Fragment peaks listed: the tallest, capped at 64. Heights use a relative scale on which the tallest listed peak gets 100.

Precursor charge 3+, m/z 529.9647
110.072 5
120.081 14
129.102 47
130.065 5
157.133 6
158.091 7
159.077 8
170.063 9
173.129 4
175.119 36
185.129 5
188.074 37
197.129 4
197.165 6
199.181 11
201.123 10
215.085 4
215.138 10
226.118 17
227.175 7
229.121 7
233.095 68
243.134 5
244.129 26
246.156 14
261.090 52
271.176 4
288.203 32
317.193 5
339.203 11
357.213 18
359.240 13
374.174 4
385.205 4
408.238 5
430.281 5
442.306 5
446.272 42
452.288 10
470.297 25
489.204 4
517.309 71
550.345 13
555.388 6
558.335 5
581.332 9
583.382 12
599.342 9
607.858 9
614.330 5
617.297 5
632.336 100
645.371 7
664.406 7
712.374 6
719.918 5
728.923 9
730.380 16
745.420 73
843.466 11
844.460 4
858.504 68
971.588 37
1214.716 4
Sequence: MEIDKLLLDASLAR
Probability: 0.99
Next best: none
Modifications: none; Molecular formula: C69H122N18O22S; Calculated mass: 1586.8702 Da; Bond coverage: 13 of 13; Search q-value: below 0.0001; From protein: Transcriptional activator protein traR (FRAAL6620, Q0RBE3); Position in protein: 1-14; Protein's organism: Frankia alni
What each peak is:
157.133  int LA-CO
158.091  y1-NH3
159.077  int AS
173.129  int SL-CO
175.119  y1
185.129  int LA
199.181  int LL-CO
201.123  int SL
215.138  int EI-CO
227.175  int LL
233.095  a2
243.134  int EI
244.129  int DK
246.156  y2
261.090  b2
357.213  int IDK
359.240  y3
374.174  b3
446.272  y4
470.297  int IDKL
489.204  b4
517.309  y5
550.345  y10(2+)
599.342  y11-NH3(2+)
607.858  y11(2+)
614.330  y6-H2O
617.297  b5
632.336  y6
664.406  y12(2+)
712.374  b6-H2O
719.918  y13-H2O(2+)
728.923  y13(2+)
730.380  b6
745.420  y7
843.466  b7
858.504  y8
971.588  y9
1214.716  y11

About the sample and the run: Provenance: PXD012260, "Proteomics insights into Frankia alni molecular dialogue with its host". The sample was obtained from Frankia alni ACN14a. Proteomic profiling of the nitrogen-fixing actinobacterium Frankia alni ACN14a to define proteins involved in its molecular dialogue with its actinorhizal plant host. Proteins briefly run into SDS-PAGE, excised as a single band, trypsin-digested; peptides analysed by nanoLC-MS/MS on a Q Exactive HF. Conditions of this sample: strain: ACN14a. Proteins were proteolysed with trypsin.